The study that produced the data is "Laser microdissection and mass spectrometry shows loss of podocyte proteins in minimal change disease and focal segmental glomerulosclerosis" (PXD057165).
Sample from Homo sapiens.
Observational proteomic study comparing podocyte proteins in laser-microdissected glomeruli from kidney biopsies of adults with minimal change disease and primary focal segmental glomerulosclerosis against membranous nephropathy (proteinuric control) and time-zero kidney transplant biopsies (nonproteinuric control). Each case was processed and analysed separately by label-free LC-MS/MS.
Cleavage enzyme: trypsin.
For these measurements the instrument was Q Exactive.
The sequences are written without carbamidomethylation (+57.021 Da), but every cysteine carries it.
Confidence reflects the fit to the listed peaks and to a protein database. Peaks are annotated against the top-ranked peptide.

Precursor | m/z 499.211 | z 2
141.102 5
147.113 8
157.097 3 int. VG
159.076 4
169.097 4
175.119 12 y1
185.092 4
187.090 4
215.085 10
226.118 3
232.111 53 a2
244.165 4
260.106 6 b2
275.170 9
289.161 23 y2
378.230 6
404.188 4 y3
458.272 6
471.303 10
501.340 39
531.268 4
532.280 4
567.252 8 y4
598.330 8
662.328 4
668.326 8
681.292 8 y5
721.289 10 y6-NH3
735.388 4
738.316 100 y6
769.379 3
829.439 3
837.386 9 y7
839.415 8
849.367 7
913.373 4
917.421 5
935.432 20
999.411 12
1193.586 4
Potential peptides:
#1 CVGNYDNR (0.99)
Monoisotopic mass: 996.4083 Da; Matched intensity: 53%; Bonds covered: 7 of 7; From protein: cAMP-dependent protein kinase type II-beta regulatory subunit (PRKAR2B, P31323); Residues: 211-218; Protein's organism: Homo sapiens; Precursor neutral mass: 996.407 Da